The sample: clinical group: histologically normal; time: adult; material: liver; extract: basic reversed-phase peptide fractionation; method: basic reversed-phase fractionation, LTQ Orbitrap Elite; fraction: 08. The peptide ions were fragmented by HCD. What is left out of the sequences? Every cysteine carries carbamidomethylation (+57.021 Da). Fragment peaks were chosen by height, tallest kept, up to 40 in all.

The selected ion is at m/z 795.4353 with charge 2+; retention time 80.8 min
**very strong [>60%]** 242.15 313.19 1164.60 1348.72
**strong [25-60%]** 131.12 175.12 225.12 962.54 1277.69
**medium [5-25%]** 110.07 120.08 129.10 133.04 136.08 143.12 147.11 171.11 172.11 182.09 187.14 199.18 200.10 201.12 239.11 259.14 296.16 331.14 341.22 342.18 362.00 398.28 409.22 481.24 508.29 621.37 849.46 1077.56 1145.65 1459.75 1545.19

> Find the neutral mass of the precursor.
1588.856 Da, the result of (m/z minus 1.00728) times 2.

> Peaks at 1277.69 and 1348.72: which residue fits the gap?
The separation is 71.03, consistent with alanine (A) at residue mass 71.04.

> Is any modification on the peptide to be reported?
No, none.

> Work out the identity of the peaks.
y_1 = 175.12, y_3 = 409.22, y_4 = 508.29, y_5 = 621.37, y_7 = 849.46, y_8 = 962.54, y_9 = 1077.56, y_10 = 1164.60, y_11 = 1277.69, y_12 = 1348.72, b_2 = 242.15, b_3 = 313.19, y_13-NH3 = 1459.75, b_2-NH3 = 225.12, b_3-NH3 = 296.16, int QA-CO = 172.11, int QA = 200.10, int IS = 201.12, int LNN = 342.18, imm F = 120.08

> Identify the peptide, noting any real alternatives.
IQAISDLNNLVFSR [0.99]